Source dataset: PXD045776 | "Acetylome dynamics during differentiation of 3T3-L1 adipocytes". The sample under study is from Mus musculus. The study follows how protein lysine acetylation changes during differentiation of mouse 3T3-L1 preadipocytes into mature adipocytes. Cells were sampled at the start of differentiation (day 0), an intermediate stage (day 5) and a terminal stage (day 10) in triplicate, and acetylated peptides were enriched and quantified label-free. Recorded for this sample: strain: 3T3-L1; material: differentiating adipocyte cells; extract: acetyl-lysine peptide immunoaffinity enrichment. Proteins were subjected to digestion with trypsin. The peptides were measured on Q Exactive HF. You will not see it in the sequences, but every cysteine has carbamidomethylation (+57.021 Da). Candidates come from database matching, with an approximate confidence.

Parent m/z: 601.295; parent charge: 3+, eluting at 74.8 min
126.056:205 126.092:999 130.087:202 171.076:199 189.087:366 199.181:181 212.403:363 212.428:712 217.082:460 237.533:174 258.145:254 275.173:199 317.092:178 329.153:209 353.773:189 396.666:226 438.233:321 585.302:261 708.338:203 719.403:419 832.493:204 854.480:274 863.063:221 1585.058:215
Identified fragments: 275.173 [y2 +QK] | 438.233 [y3 +Y] | 585.302 [y4 +F] | 854.480 [y6 +K[+42.0106]V] | 217.082 [b2 +SE] | 130.087 [y1-17] | 258.145 [y2-17] | 189.087 [a2] | 126.092 [immonium K(ac)-17]
Assignment: SEIDM[+15.9949]NEIK[+42.0106]VFYQK
Estimated probability: 0.90
Mods: oxidation on M5 and acetylation on K9; Chemical formula: C80H124N18O27S; Species: Mus musculus; Order taken from the database: S1-E2, I3-I8, K9-V10, Q13-K14